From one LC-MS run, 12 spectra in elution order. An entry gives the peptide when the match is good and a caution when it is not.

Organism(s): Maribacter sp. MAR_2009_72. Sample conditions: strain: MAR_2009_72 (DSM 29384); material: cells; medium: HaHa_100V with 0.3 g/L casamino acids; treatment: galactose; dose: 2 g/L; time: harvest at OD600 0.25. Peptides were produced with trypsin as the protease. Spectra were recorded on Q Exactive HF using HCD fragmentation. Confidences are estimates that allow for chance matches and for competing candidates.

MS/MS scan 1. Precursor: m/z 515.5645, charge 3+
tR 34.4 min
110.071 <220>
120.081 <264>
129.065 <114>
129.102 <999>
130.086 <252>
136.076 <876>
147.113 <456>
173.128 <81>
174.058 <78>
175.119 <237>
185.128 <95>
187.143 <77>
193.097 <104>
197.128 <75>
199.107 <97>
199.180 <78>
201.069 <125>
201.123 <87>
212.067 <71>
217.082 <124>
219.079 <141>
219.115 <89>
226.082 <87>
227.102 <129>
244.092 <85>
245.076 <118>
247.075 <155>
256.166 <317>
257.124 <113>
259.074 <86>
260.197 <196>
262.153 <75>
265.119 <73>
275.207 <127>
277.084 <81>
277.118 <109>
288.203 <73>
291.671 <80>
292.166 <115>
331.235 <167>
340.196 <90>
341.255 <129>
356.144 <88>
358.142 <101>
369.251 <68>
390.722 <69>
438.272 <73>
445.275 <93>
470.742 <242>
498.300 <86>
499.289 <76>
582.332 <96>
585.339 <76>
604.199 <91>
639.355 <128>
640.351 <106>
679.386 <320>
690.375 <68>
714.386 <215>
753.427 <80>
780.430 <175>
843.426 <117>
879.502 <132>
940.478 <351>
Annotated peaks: 147.113 y(1) +K, 275.207 y(2) +K, 438.272 y(3) +Y, 585.339 y(4) +F, 714.386 y(5) +E, 843.426 y(6) +E, 940.478 y(7) +P, 470.742 y(7)++, 247.075 b(2) +MD, 604.199 b(5) +ENN, 129.102 y(1)-H2O, 130.086 y(1)-NH3, 219.079 a(2), 356.144 PEE internal, 120.081 imm(F), 136.076 imm(Y)
Suggested sequence: MDENNPEEFYKK picked at isotope +1 - near certain
Precursor neutral mass: 1543.672 Da (M+1 peak)

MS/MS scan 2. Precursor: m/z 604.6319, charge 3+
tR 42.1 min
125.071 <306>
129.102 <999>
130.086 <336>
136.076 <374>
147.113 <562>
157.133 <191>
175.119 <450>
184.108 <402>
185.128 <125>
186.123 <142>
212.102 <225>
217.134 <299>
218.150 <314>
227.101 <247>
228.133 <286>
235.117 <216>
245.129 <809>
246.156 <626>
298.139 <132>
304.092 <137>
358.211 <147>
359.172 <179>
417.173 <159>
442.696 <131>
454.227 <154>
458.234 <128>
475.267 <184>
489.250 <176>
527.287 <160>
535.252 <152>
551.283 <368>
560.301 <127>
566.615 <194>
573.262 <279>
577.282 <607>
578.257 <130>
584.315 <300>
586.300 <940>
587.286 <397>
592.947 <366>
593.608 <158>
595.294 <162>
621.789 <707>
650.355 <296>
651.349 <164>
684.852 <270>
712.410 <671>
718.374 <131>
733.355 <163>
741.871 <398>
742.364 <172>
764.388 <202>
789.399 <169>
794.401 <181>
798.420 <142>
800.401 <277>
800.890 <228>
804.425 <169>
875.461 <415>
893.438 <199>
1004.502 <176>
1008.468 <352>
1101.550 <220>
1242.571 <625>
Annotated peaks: 147.113 y(1) +K, 454.227 y(4) +GSY, 650.355 y(6) +PV, 764.388 y(7) +N, 893.438 y(8) +E, 1008.468 y(9) +D, 573.262 y(10)++ +H, 1242.571 y(11) +P, 621.789 y(11)++, 800.401 y(14)++ +PFI, 212.102 b(2) +NP, 129.102 y(1)-H2O, 130.086 y(1)-NH3, 742.364 b(14)-H2O++, 184.108 a(2), 358.211 PFI internal, 136.076 imm(Y)
Suggested sequence: NPPFIPHDENPVGSYK picked at isotope +1 - near certain
Precursor neutral mass: 1810.874 Da (M+1 peak)

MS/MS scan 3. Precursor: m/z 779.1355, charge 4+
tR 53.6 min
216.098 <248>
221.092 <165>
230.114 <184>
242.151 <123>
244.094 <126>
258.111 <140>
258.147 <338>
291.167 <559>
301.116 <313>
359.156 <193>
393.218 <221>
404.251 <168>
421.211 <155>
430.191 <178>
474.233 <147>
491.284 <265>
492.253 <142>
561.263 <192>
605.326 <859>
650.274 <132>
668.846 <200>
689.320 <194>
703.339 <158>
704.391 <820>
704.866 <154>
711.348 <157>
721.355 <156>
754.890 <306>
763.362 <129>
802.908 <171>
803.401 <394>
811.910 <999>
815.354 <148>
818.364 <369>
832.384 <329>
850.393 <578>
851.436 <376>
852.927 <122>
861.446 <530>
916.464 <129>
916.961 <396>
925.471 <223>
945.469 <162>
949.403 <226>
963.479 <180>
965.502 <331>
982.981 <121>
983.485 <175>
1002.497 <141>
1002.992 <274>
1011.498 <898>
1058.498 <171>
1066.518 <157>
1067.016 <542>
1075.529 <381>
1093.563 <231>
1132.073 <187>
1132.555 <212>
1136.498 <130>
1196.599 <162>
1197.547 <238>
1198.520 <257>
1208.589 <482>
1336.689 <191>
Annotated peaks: 291.167 y(3) +SGK, 404.251 y(4) +L, 491.284 y(5) +S, 605.326 y(6) +N, 704.391 y(7) +V, 965.502 y(9) +NF, 1093.563 y(10) +Q, 1208.589 y(11) +D, 1336.689 y(12) +K, 668.846 y(12)++, 754.890 y(14)++ +TA, 811.910 y(15)++ +N, 861.446 y(16)++ +V, 925.471 y(17)++ +Q, 982.981 y(18)++ +D, 1011.498 y(19)++ +G, 1075.529 y(20)++ +Q, 1132.073 y(21)++ +I, 1196.599 y(22)++ +E, 258.147 b(3) +SLG, 421.211 b(4) +Y, 721.355 b(7) +ATQ, 850.393 b(8) +E, 963.479 b(9) +I, 802.908 y(15)-H2O++, 803.401 y(15)-NH3++, 852.927 y(16)-NH3++, 916.464 y(17)-H2O++, 916.961 y(17)-NH3++, 1002.497 y(19)-H2O++, 1002.992 y(19)-NH3++, 1066.518 y(20)-H2O++, 1067.016 y(20)-NH3++, 474.233 b(5)-H2O, 703.339 b(7)-H2O, 832.384 b(8)-H2O, 945.469 b(9)-H2O, 216.098 NT internal, 221.092 GY internal, 230.114 TQ internal, 242.151 IQ internal, 244.094 DQ internal, 258.111 QE internal, 301.116 QGD internal, 359.156 TQE internal, 430.191 ATQE internal, 983.485 y(18)++ isotope
Suggested sequence: SLGYATQEIQGDQVNTAKDQNFVNSLSGK picked at isotope +1 - near certain
Precursor neutral mass: 3112.513 Da (M+1 peak)

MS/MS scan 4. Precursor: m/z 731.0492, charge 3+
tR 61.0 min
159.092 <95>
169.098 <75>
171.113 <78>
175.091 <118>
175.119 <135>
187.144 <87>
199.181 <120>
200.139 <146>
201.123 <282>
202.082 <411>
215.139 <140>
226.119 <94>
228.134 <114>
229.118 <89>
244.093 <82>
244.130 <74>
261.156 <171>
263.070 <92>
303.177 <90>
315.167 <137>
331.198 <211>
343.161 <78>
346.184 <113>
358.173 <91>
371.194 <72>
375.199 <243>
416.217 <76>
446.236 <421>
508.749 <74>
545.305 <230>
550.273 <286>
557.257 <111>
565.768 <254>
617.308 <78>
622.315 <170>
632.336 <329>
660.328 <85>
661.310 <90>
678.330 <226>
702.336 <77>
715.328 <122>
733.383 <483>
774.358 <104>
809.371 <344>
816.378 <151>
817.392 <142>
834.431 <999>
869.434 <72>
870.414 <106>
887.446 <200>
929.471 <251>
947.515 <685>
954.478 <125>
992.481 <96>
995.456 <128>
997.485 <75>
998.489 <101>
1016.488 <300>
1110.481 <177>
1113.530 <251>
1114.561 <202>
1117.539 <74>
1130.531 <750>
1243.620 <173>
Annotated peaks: 261.156 y(2) +NK, 375.199 y(3) +N, 446.236 y(4) +A, 545.305 y(5) +V, 632.336 y(6) +S, 733.383 y(7) +T, 834.431 y(8) +T, 947.515 y(9) +L, 202.082 b(2) +SN, 315.167 b(3) +L, 416.217 b(4) +T, 774.358 b(7) +KDD, 887.446 b(8) +L, 1016.488 b(9) +E, 508.749 b(9)++, 1130.531 b(10) +N, 565.768 b(10)++, 1243.620 b(11) +I, 622.315 b(11)++, 244.130 y(2)-NH3, 358.173 y(3)-NH3, 869.434 b(8)-H2O, 870.414 b(8)-NH3, 557.257 b(10)-NH3++, 171.113 VA internal, 187.144 LT-CO internal, 200.139 NL-CO internal, 201.123 DL-CO internal, 215.139 LT internal, 228.134 NL internal, 229.118 DL internal, 244.093 EN internal
Suggested sequence: SNLTKDDLENILTTSVANNK picked at isotope +1 - near certain
Precursor neutral mass: 2190.126 Da (M+1 peak)

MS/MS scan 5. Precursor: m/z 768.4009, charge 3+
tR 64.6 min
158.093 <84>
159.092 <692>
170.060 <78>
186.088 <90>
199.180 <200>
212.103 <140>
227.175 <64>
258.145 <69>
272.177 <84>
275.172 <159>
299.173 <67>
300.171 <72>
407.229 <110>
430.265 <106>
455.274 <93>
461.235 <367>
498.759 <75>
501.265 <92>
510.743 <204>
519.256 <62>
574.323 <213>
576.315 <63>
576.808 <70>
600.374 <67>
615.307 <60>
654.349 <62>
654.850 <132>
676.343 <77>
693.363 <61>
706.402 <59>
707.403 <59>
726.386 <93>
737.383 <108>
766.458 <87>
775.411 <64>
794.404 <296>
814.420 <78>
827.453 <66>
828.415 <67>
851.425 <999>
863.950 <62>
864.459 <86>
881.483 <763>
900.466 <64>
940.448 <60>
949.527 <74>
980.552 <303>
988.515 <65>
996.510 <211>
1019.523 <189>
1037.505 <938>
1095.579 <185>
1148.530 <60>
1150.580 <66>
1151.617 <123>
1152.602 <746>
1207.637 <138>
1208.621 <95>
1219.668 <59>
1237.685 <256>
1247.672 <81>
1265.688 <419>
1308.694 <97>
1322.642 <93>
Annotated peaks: 275.172 y(3) +GAK, 461.235 y(5) +GE, 574.323 y(6) +I, 737.383 y(7) +Y, 794.404 y(8) +G, 851.425 y(9) +G, 1037.505 y(10) +W, 519.256 y(10)++, 1150.580 y(11) +I, 1322.642 y(13) +N[Deamidated]G, 186.088 b(2) +NA, 299.173 b(3) +I, 455.274 b(4) +R, 766.458 b(7) +PTL, 881.483 b(8) +D, 980.552 b(9) +V, 1095.579 b(10) +N[Deamidated], 1152.602 b(11) +G, 576.808 b(11)++, 1265.688 b(12) +I, 726.386 b(13)++ +W, 258.145 y(3)-NH3, 510.743 y(10)-NH3++, 864.459 b(8)-NH3, 1247.672 b(12)-H2O, 158.093 a(2), 1237.685 a(12), 272.177 IW-CO internal, 300.171 IW internal, 159.092 imm(W)
Suggested sequence: NAIRPTLDVN[Deamidated]GIWGGYIGEGAK picked at isotope +1 - very likely
Precursor neutral mass: 2302.181 Da (M+1 peak)

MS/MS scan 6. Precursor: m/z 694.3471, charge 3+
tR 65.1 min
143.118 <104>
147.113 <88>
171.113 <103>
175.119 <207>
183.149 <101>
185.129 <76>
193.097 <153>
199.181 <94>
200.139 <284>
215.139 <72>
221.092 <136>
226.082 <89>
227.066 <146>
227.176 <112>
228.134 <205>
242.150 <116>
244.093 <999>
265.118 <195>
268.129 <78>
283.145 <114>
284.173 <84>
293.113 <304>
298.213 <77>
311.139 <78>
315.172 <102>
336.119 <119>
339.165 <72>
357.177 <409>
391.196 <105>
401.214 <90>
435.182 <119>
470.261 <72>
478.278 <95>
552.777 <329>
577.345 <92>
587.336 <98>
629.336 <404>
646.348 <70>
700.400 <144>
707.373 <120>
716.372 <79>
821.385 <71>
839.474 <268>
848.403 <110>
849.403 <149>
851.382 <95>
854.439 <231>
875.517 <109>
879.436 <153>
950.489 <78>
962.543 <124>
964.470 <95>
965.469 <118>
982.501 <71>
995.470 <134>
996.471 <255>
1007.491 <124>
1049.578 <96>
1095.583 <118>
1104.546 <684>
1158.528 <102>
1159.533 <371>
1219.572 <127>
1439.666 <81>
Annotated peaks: 147.113 y(1) +K, 284.173 y(2) +H, 587.336 y(5) +GFV, 716.372 y(6) +E, 879.436 y(7) +Y, 1007.491 y(9) +GA, 1104.546 y(10) +P, 552.777 y(10)++, 1219.572 y(11) +D, 1439.666 y(13) +GY, 982.501 y(18)++, 244.093 b(2) +DQ, 357.177 b(3) +L, 470.261 b(4) +L, 226.082 b(2)-H2O, 227.066 b(2)-NH3, 339.165 b(3)-H2O, 228.134 AVG internal, 298.213 LLA internal, 336.119 GYD internal, 391.196 AVGY internal
Suggested sequence: DQLLAVGYDPGAYEGFVHK picked at isotope +2 - near certain
Precursor neutral mass: 2080.019 Da (M+2 peak)

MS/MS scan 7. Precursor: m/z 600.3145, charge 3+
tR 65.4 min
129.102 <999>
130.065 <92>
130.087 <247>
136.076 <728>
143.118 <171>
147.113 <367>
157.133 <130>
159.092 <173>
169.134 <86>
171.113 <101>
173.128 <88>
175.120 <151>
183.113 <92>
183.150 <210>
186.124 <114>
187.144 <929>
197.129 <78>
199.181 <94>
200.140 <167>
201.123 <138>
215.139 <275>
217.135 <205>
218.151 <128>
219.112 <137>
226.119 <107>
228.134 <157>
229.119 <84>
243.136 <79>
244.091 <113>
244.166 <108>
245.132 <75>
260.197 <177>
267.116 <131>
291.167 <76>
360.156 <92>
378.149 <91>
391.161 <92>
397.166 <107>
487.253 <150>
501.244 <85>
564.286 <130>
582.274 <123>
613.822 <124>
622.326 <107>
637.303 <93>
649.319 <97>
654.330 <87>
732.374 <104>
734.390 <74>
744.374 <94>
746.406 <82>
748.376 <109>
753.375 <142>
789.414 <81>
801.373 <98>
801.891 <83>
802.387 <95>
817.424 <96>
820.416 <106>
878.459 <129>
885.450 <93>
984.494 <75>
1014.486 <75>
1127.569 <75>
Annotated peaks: 147.113 y(1) +K, 218.151 y(2) +A, 746.406 y(7), 744.374 y(14)++, 197.129 b(2) +VP, 753.375 b(7), 129.102 y(1)-H2O, 130.087 y(1)-NH3, 200.140 y(2)-H2O, 201.123 y(2)-NH3, 169.134 a(2)
Suggested sequence: VPNVEVDVEATQEAVAK picked at isotope +1 - very likely
Precursor neutral mass: 1797.922 Da (M+1 peak)

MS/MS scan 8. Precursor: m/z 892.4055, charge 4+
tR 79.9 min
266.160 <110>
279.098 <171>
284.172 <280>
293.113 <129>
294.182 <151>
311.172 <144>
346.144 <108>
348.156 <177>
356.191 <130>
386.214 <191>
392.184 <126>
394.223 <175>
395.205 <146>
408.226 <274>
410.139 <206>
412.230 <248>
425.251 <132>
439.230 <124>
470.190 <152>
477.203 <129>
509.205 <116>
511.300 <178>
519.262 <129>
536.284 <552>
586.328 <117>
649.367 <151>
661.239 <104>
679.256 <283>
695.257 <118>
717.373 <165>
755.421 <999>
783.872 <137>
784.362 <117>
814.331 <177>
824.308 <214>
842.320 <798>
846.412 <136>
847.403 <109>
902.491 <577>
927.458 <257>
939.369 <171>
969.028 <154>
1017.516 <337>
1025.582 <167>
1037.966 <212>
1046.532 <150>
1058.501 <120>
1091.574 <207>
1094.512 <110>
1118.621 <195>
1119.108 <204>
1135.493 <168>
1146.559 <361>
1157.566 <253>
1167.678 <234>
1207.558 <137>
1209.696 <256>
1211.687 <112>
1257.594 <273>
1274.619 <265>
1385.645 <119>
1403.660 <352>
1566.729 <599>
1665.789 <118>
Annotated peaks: 284.172 y(2) +HK, 412.230 y(3) +Q, 511.300 y(4) +V, 755.421 y(6) +PF, 902.491 y(7) +F, 1017.516 y(8) +D, 1146.559 y(9) +E, 1274.619 y(10) +Q, 1403.660 y(11) +E, 1566.729 y(12) +Y, 783.872 y(12)++, 1665.789 y(13) +V, 1037.966 y(16)++ +YDM, 1094.512 y(17)++ +L, 348.156 b(3) +FAE, 477.203 b(4) +E, 679.256 b(6) +SD, 842.320 b(7) +Y, 939.369 b(8) +P, 1135.493 b(10) +PV, 266.160 y(2)-H2O, 394.223 y(3)-H2O, 395.205 y(3)-NH3, 1257.594 y(10)-NH3, 1385.645 y(11)-H2O, 661.239 b(6)-H2O, 824.308 b(7)-H2O, 814.331 a(7), 279.098 DY internal, 293.113 YE internal, 294.182 PPV internal, 311.172 PVN internal, 346.144 DMV internal, 356.191 NQL internal, 392.184 LYD internal, 408.226 PPVN internal, 410.139 YDM internal, 439.230 PVNQ internal, 509.205 YDMV internal, 536.284 PPVNQ internal, 649.367 PPVNQL internal
Suggested sequence: FAEESDYPPVNQLYDMVYEQEDFPFVQHK picked at isotope +2 - very likely; alternatively FAEESDYPPVN[Deamidated]QLYDMVYEQEDFPFVQHK picked at isotope +1 - long shot
The extra dalton could be deamidation or an isotope peak.
Precursor neutral mass: 3565.593 Da (M+2 peak)

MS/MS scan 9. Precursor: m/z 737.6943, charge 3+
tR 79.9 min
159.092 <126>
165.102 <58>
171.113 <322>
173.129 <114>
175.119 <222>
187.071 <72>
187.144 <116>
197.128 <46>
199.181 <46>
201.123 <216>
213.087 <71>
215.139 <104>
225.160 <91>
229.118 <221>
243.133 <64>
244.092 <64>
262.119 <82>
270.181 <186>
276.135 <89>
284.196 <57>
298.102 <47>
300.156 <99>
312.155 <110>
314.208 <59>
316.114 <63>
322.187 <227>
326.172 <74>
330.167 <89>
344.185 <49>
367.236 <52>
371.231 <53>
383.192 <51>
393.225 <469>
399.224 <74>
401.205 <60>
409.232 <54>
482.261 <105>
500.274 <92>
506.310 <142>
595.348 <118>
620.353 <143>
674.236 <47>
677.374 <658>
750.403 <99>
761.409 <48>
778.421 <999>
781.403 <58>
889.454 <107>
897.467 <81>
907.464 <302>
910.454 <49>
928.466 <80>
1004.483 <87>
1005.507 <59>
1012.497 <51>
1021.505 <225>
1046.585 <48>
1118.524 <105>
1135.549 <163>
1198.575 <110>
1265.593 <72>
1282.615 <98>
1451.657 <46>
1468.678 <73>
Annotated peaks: 175.119 y(1) +R, 322.187 y(2) +F, 393.225 y(3) +A, 506.310 y(4) +I, 620.353 y(5) +N, 677.374 y(6) +G, 778.421 y(7) +T, 907.464 y(8) +E, 1021.505 y(9) +N, 1135.549 y(10) +N, 1282.615 y(11) +F, 1468.678 y(13) +GE, 171.113 b(2) +GI, 270.181 b(3) +V, 399.224 b(4) +E, 500.274 b(5) +T, 928.466 b(9), 889.454 y(8)-H2O, 1004.483 y(9)-NH3, 1118.524 y(10)-NH3, 1265.593 y(11)-NH3, 1451.657 y(13)-NH3, 482.261 b(5)-H2O, 595.348 b(6)-H2O, 781.403 b(8)-H2O, 910.454 b(9)-H2O, 371.231 a(4), 187.071 EG internal, 187.144 TI-CO internal, 197.128 TI-H2O internal, 201.123 VE-CO internal, 215.139 TI internal, 229.118 VE internal, 243.133 IE internal, 244.092 NE internal, 262.119 FN internal, 298.102 EGE-H2O internal, 300.156 IEG internal, 312.155 VET-H2O internal, 316.114 EGE internal, 330.167 VET internal, 401.205 TIEG internal
Suggested sequence: GIVETIEGEFNNETGNIAFR picked at isotope +1 - near certain
Precursor neutral mass: 2210.061 Da (M+1 peak)

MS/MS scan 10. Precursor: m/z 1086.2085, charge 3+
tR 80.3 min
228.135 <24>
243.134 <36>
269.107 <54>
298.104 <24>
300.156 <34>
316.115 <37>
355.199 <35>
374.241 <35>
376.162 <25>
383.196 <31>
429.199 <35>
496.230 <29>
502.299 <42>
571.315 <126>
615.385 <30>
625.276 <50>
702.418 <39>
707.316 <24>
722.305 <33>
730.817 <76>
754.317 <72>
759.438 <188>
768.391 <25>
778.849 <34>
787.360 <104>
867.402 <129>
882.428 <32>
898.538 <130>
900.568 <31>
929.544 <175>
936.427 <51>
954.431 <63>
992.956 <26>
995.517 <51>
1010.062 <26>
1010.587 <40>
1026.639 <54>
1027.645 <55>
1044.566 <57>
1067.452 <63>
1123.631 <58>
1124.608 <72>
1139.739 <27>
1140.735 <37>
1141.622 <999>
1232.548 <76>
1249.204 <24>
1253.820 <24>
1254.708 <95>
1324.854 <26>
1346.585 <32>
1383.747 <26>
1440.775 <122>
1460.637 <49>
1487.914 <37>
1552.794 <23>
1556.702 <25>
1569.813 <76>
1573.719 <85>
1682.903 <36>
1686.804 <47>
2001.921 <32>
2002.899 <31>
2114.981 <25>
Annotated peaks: 374.241 y(3) +NLK, 502.299 y(4) +Q, 615.385 y(5) +L, 269.107 b(2) +MH, 496.230 b(4) +NL, 625.276 b(5) +E, 754.317 b(6) +E, 867.402 b(7) +L, 954.431 b(8) +S, 1232.548 b(10) +MF, 1346.585 b(11) +N, 1460.637 b(12) +N, 730.817 b(12)++, 1573.719 b(13) +L, 787.360 b(13)++, 1686.804 b(14) +L, 2001.921 b(17) +EGE, 2114.981 b(18) +I, 936.427 b(8)-H2O, 1067.452 b(9)-H2O, 722.305 b(12)-NH3++, 1556.702 b(13)-NH3, 778.849 b(13)-NH3++, 992.956 b(17)-NH3++, 228.135 GIG internal, 298.104 EGE-H2O internal, 300.156 LEG internal, 316.115 EGE internal, 355.199 IP[Oxidation]AG internal, 376.162 FNN internal, 429.199 LEGE internal
Suggested sequence: MHNLEELSMFNNLLEGEIP[Oxidation]AGIGNLQNLK picked at isotope +2 - near certain
Precursor neutral mass: 3255.604 Da (M+2 peak)

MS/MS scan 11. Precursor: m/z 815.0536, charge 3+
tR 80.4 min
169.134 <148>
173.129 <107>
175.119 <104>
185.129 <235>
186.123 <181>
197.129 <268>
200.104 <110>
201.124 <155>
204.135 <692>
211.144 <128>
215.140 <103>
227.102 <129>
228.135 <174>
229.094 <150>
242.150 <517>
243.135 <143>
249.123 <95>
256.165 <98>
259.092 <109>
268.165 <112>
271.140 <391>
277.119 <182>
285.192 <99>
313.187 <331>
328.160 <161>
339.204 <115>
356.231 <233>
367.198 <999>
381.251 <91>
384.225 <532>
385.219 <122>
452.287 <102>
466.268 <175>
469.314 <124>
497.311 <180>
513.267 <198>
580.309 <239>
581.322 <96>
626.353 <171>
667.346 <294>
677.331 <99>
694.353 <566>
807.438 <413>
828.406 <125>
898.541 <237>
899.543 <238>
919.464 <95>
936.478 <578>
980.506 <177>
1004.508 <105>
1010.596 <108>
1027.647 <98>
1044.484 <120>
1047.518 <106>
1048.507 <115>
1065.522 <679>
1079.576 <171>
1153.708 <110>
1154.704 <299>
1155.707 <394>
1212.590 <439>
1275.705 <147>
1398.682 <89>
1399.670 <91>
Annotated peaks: 204.135 y(2) +GK, 367.198 y(3) +Y, 466.268 y(4) +V, 580.309 y(5) +N, 694.353 y(6) +N, 807.438 y(7) +L, 936.478 y(8) +E, 1065.522 y(9) +E, 1212.590 y(10) +F, 1398.682 y(11) +W, 242.150 b(3) +GAI, 313.187 b(4) +A, 384.225 b(5) +A, 497.311 b(6) +L, 626.353 b(7) +E, 1044.484 b(11), 186.123 y(2)-H2O, 677.331 y(6)-NH3, 1047.518 y(9)-H2O, 285.192 a(4), 356.231 a(5), 469.314 a(6), 185.129 AI internal, 215.140 LE-CO internal, 228.135 LN internal, 229.094 NN internal, 243.135 LE internal, 249.123 FE-CO internal, 256.165 AIA internal, 259.092 EE internal, 277.119 FE internal, 328.160 NNV internal
Suggested sequence: GAIAALESTDDWFEELNNVYGK picked at isotope +1 - near certain
Precursor neutral mass: 2442.139 Da (M+1 peak)

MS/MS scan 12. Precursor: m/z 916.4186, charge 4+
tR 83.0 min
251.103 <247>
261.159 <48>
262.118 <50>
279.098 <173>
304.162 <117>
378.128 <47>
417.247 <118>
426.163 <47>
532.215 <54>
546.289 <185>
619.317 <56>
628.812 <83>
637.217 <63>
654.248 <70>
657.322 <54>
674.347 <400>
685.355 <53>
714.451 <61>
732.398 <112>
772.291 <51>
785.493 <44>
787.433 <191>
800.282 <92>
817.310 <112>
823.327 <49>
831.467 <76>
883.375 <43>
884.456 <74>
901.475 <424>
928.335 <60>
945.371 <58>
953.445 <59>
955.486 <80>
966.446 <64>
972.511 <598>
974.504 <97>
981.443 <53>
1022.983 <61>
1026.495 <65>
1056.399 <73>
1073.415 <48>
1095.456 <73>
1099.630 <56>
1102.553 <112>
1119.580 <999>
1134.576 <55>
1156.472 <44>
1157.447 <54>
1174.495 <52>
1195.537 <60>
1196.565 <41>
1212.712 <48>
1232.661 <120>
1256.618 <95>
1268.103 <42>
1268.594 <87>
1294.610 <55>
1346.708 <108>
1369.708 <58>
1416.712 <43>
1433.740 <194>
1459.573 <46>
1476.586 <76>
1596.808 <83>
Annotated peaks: 304.162 y(2) +ER, 417.247 y(3) +I, 546.289 y(4) +E, 674.347 y(5) +Q, 787.433 y(6) +L, 901.475 y(7) +N, 972.511 y(8) +A, 1119.580 y(9) +F, 1232.661 y(10) +I, 1346.708 y(11) +N, 1433.740 y(12) +S, 1596.808 y(13) +Y, 279.098 b(2) +DY, 426.163 b(3) +F, 654.248 b(5) +NN, 817.310 b(6) +Y, 945.371 b(7) +Q, 657.322 y(5)-NH3, 884.456 y(7)-NH3, 955.486 y(8)-NH3, 1102.553 y(9)-NH3, 1416.712 y(12)-NH3, 800.282 b(6)-NH3, 1056.399 b(9)-NH3, 1156.472 b(10)-H2O, 1157.447 b(10)-NH3, 1459.573 b(13)-H2O, 251.103 a(2), 261.159 IF internal, 262.118 FN internal
Suggested sequence: DYFNNYQGATMN[Deamidated]GIWSTTYSNIFANLQEIER picked at isotope +1 - likely; alternatively DYFNNYQGATMNGIWSTTYSNIFANLQEIER picked at isotope +2 - long shot
The extra dalton could be deamidation or an isotope peak.
Precursor neutral mass: 3661.645 Da (M+1 peak)